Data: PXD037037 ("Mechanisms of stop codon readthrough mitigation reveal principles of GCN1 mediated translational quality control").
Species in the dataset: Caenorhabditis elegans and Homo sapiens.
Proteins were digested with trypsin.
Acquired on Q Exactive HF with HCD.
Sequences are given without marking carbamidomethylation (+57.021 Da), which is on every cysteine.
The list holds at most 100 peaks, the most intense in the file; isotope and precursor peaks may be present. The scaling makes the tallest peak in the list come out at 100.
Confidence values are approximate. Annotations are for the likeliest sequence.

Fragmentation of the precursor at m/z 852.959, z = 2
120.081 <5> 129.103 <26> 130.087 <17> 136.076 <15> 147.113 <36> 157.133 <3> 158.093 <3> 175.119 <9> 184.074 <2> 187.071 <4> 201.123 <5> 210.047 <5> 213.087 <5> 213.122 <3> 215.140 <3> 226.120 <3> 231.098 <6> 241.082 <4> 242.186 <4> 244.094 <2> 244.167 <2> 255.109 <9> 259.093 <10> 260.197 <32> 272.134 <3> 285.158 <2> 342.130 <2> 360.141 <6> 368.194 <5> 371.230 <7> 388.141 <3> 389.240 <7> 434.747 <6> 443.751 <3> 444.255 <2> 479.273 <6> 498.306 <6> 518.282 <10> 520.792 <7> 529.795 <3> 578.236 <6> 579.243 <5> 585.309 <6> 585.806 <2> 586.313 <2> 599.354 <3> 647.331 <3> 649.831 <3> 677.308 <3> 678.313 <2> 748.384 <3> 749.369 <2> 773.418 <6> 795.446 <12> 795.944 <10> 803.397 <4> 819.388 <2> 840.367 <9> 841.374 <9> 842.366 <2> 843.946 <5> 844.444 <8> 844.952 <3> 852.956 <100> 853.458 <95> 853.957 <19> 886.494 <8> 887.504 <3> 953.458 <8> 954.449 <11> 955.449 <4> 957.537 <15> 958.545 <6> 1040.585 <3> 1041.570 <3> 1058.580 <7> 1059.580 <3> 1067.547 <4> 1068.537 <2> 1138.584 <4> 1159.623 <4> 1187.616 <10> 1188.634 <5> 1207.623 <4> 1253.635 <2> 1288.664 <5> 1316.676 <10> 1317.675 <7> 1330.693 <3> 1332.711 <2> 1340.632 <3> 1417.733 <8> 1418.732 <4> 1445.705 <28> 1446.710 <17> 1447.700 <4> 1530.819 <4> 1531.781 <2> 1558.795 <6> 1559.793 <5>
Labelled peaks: y1 +K = 147.113 | y2 +L = 260.197 | y3 +E = 389.240 | y4 +E = 518.282 | y5 +E = 647.331 | y6 +T = 748.384 | y11 = 1207.623 | y14 2+ +RII = 795.446 | b2 +DR = 272.134 | b4 +II = 498.306 | b5 +T = 599.354 | b7 +SS = 773.418 | b8 +L = 886.494 | b8 2+ = 443.751 | b9 +A = 957.537 | b9 2+ = 479.273 | b10 +T = 1058.580 | b10 2+ = 529.795 | b11 +E = 1187.616 | b12 +E = 1316.676 | b13 +E = 1445.705 | b14 +L = 1558.795 | y1-H2O = 129.103 | y1-NH3 = 130.087 | y2-H2O = 242.186 | y3-H2O = 371.230 | b2-NH3 = 255.109 | b3-NH3 = 368.194 | b8-H2O 2+ = 434.747 | b10-H2O = 1040.585 | b10-NH3 = 1041.570 | b10-H2O 2+ = 520.792 | b11-H2O 2+ = 585.309 | b12-H2O 2+ = 649.831 | parent-H2O 2+ = 843.946 | parent-NH3 2+ = 844.444 | parent 2+ = 852.956 | int. SL = 201.123 | int. TE-H2O = 213.087 | int. IT = 215.140 | int. TE = 231.098 | int. EE-H2O = 241.082 | int. EE = 259.093 | int. TEE-H2O = 342.130 | int. TEE = 360.141 | b8 2+ iso1 = 444.255 | b11-H2O 2+ iso1 = 585.806 | y14 2+ iso1 = 795.944 | parent-NH3 2+ iso1 = 844.952 | parent 2+ iso1 = 853.458 | parent 2+ iso2 = 853.957 | b8 iso1 = 887.504 | b9 iso1 = 958.545 | b10 iso1 = 1059.580 | b12 iso1 = 1317.675 | b13 iso1 = 1446.710 | b13 iso2 = 1447.700 | b14 iso1 = 1559.793
Leading candidate: DRIITSSLATEEELK 99%
Calculated monoisotopic mass: 1703.8941 Da; Explained intensity: 78%; Cleavages seen: 12 of 14; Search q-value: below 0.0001; Protein match: Probable pyruvate dehydrogenase E1 component subunit alpha, mitochondrial (pdha-1, P52899); Species: Caenorhabditis elegans; Precursor neutral mass: 1703.903 Da; Residues whose order the peaks leave open: none
Probably co-isolated: YSNSDAIIYVGCGER/2 at m/z 852.39, with y1 = 175.119 | y5 = 578.236 | y6 = 677.308 | y7 = 840.367 | y8 = 953.458